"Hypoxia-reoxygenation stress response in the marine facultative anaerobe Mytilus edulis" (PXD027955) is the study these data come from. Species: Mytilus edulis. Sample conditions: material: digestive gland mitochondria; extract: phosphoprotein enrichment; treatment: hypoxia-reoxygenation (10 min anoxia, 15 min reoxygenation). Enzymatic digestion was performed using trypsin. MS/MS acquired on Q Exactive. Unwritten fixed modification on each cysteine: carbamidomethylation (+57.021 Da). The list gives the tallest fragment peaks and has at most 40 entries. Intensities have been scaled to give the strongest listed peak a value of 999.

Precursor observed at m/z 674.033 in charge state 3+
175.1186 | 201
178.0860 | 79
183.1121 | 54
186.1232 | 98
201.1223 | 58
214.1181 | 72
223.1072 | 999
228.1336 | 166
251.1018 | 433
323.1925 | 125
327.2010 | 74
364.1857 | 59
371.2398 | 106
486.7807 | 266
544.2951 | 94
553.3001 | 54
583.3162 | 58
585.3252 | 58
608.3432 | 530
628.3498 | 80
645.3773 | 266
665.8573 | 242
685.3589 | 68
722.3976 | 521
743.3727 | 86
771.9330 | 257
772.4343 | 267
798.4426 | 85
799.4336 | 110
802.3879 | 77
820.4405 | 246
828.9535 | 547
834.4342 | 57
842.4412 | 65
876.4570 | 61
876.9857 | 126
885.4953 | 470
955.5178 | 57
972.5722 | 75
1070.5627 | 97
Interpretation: SYLNVLDKDIVDNSLRR 99%
Modifications: none
Molecular formula: C87H146N26O29
Intensity explained: 87%
Backbone bonds with an ion: 10 of 16
From protein: fatty acid amide hydrolase (MEDL_8387, A0A8S3QD09)
Order not fixed by the main ion series: S1-Y2, I10-D12, N13-R16
Fragment matches: y1 (175.1186), int. SL-H2O (183.1121), int. NV-CO (186.1232), int. SL (201.1223), int. NV (214.1181), a2 (223.1072), int. LN (228.1336), b2 (251.1018), y5 2+ (323.1925), int. LNV (327.2010), b3 (364.1857), y8 2+ (486.7807), y9 2+ (544.2951), y10 2+ (608.3432), y5-NH3 (628.3498), y5 (645.3773), y11 2+ (665.8573), y12 2+ (722.3976), y6-NH3 (743.3727), y13 2+ (771.9330), y13 2+ isotope (772.4343), y14-NH3 2+ (820.4405), y14 2+ (828.9535), y7-NH3 (842.4412), y15-NH3 2+ (876.9857), y15 2+ (885.4953), y9-NH3 (1070.5627)